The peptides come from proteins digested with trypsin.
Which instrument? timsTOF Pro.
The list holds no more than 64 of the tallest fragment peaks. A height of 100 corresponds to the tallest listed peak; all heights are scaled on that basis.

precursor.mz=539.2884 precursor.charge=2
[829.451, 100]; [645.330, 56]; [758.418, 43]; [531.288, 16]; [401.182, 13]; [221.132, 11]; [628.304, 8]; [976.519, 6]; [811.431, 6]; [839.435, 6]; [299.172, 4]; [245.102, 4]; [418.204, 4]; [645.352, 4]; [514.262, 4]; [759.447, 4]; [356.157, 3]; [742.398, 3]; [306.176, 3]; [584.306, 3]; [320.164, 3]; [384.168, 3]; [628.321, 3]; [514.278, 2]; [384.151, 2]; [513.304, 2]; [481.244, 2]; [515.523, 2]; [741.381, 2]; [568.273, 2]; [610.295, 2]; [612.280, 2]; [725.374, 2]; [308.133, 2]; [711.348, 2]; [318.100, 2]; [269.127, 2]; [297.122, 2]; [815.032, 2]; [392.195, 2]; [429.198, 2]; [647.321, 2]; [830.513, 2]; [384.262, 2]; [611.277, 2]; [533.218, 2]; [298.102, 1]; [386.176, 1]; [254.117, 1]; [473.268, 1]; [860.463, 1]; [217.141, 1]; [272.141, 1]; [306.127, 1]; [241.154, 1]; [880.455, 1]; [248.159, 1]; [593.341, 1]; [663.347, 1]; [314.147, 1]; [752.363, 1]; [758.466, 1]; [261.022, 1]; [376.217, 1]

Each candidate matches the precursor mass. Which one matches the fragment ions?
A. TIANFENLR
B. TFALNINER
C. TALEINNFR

Candidate B. Matched b and y ions by option: 2 for A, 7 for B and 2 for C.

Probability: 0.99
Marked peaks: 299.17 is int(ALN), 320.16 is b3, 418.20 is y3, 514.26 is y4-NH3, 531.29 is y4, 628.30 is y5-NH3, 645.33 is y5, 741.38 is y6-NH3, 758.42 is y6, 829.45 is y7, 976.52 is y8